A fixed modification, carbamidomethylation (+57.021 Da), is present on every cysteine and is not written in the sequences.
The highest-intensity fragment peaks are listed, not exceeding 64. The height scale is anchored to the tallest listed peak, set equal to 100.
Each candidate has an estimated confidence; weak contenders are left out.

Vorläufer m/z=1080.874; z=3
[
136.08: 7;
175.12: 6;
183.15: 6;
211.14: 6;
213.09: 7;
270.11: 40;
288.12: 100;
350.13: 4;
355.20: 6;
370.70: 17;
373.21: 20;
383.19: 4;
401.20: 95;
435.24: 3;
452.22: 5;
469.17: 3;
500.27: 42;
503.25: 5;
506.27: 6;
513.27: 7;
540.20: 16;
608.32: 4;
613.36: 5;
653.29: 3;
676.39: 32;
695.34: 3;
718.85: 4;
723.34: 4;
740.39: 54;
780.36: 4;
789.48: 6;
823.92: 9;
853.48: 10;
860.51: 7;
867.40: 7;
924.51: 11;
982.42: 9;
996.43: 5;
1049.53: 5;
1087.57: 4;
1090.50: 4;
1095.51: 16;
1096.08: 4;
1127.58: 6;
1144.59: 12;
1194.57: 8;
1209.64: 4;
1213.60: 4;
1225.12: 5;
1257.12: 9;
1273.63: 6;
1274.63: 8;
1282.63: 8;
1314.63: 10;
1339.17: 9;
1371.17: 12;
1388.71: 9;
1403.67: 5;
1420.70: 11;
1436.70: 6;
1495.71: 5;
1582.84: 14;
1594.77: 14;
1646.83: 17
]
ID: [Formyl]-TTGIVLDSGDGVTHNVPIYEGYALPHAIM[Oxidation]R
Chance of being right: 85%
Runners-up: another sequence or form (15%)
Modified residues: formylation on the N-terminus and oxidation on M29
Elemental formula: C143H222N38O46S
Calculated mass: 3239.5921 Da
Bond coverage: 20 of 29
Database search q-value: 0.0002
Order not fixed by the main ion series: T1-G3, G9-D10, G11-V12, T13-N15, P17-I18, P25-H26, I28-M29
Explained peaks:
[
136.08: 7 (immonium Y);
175.12: 6 (y1);
183.15: 6 (PI-CO internal);
211.14: 6 (PI internal);
213.09: 7 (b2-H2O);
270.11: 40 (b3-H2O);
288.12: 100 (b3);
350.13: 4 (YEG internal);
355.20: 6 (unknown);
370.70: 17 (y6++);
373.21: 20 (a4);
383.19: 4 (b4-H2O);
401.20: 95 (b4);
435.24: 3 (y3);
452.22: 5 (VTHN internal);
469.17: 3 (unknown);
500.27: 42 (b5);
503.25: 5 (PIYE internal);
506.27: 6 (y4);
513.27: 7 (unknown);
540.20: 16 (unknown);
608.32: 4 (unknown);
613.36: 5 (b6);
653.29: 3 (unknown);
676.39: 32 (y6-CH4SO);
695.34: 3 (unknown);
718.85: 4 (y12++);
723.34: 4 (unknown);
740.39: 54 (y6);
780.36: 4 (unknown);
789.48: 6 (unknown);
823.92: 9 (y14++);
853.48: 10 (y7);
860.51: 7 (y8-CH4SO);
867.40: 7 (unknown);
924.51: 11 (y8);
982.42: 9 (unknown);
996.43: 5 (unknown);
1049.53: 5 (y18++);
1087.57: 4 (y9);
1090.50: 4 (unknown);
1095.51: 16 (unknown);
1096.08: 4 (unknown);
1127.58: 6 (y20++);
1144.59: 12 (y10);
1194.57: 8 (b23++);
1209.64: 4 (y11-CH4SO);
1213.60: 4 (y22++);
1225.12: 5 (y23-CH4SO++);
1257.12: 9 (y23++);
1273.63: 6 (y11);
1274.63: 8 (y11 isotope);
1282.63: 8 (y24-CH4SO++);
1314.63: 10 (y24++);
1339.17: 9 (y25-CH4SO++);
1371.17: 12 (y25++);
1388.71: 9 (y26-CH4SO++);
1403.67: 5 (unknown);
1420.70: 11 (y26++);
1436.70: 6 (y12);
1495.71: 5 (b15);
1582.84: 14 (y14-CH4SO);
1594.77: 14 (b16);
1646.83: 17 (y14)
]

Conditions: The sample was sourced from Mus musculus. Conditions of this sample: genotype: wild type; material: skeletal muscle; extract: integral membrane fraction (carbonate-extracted); time: adult. Proteolytic enzyme: trypsin.